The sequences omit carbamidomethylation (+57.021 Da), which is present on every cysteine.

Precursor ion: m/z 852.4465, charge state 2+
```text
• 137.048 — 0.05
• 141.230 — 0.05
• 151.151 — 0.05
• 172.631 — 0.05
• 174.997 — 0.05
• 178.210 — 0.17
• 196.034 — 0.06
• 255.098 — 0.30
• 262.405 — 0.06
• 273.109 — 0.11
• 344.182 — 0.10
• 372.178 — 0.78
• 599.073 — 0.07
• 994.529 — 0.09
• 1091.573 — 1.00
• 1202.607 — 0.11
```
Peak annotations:
255.098 → b2-H2O
273.109 → b2
344.182 → a3
372.178 → b3
994.529 → y9
1091.573 → y10
1202.607 → y11-NH3
Peptide call: (+42.01)-TEVLQPGAEVFSEKK
Chance of being right: 90%
Modifications: acetylation on the N-terminus
Molecular formula: C76H122N18O26
Theoretical neutral mass: 1702.8778 Da
Share of listed intensity explained: 80%
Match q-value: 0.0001
Observed mass: 1702.878 Da
Residues whose order the peaks leave open: T1-E2, L4-Q5, G7-K15

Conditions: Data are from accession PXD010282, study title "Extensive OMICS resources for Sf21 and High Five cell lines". Species listed for the study: Spodoptera frugiperda and Trichoplusia ni. Conditions of this sample: strain: High Five; material: cells; extract: tryptic peptides, high pH reversed-phase prefractionated; method: MaxQuant Andromeda peak list, HCD FTMS. The peptides come from proteins digested with trypsin. Charge deconvolution was applied to those fragments whose charge was readable.